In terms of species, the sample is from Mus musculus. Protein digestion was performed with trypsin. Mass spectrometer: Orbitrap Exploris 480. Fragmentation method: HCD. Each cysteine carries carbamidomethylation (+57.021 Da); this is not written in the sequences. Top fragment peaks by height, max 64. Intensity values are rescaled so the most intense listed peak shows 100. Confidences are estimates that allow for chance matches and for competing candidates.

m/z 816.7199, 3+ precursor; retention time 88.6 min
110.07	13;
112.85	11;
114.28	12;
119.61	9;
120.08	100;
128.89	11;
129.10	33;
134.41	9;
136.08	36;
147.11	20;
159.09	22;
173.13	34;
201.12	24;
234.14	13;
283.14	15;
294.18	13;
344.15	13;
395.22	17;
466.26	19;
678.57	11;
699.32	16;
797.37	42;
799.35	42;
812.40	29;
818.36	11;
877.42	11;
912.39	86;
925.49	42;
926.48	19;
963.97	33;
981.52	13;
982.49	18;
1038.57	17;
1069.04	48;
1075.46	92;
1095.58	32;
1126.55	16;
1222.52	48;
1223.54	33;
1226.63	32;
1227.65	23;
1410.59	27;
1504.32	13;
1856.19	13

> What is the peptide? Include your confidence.
1. WKGPDDLLLGMFYDTDDATFK | high, 99%

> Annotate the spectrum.
imm(F) 120.08, y9 1075.46, y8 912.39, y10 1222.52, b8 925.49, y7 797.37, imm(Y) 136.08, y1-H2O 129.10, b10 1095.58, b11 1226.63, b7 812.40, y12 1410.59, imm(W) 159.09, y1 147.11, y4 466.26, y3 395.22, b9 1038.57, b6 699.32, internal DDL 344.15, y2 294.18

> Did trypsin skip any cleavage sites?
Number missed: 1, directly after K2.